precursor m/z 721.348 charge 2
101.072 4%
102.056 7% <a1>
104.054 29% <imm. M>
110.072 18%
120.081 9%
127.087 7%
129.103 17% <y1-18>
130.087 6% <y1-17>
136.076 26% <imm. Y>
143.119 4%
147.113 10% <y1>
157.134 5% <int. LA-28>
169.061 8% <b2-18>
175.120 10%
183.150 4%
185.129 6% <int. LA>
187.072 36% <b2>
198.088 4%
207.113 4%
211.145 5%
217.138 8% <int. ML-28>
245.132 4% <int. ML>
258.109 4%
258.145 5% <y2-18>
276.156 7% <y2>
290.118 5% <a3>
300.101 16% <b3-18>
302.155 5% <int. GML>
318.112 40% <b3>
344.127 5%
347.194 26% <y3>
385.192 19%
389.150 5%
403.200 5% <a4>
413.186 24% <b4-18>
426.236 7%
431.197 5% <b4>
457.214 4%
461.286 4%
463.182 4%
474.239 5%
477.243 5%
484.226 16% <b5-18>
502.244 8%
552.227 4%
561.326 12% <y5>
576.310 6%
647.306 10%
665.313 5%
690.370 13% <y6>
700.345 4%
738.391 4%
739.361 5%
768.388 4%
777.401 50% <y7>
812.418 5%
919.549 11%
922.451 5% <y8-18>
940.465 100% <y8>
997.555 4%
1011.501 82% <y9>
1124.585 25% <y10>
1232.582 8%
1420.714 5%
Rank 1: EGMLAYSETIAEK, confident, 99%
Modifications: none; Calculated mass: 1440.6806 Da; Matched intensity: 74%; Cleavages seen: 10 of 12; Observed mass: 1440.681 Da; Order not fixed by the main ion series: E1-G2, T9-I10

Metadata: The biological material was derived from Enterobacter cloacae. Recorded for this sample: strain: ATCC 23355; material: cell lysate; extract: streptavidin enrichment of click-labelled proteins. Digestion: trypsin. The mass spectrometer was Q Exactive Plus. Fragments with a clear isotope pattern were recalculated as singly charged ions.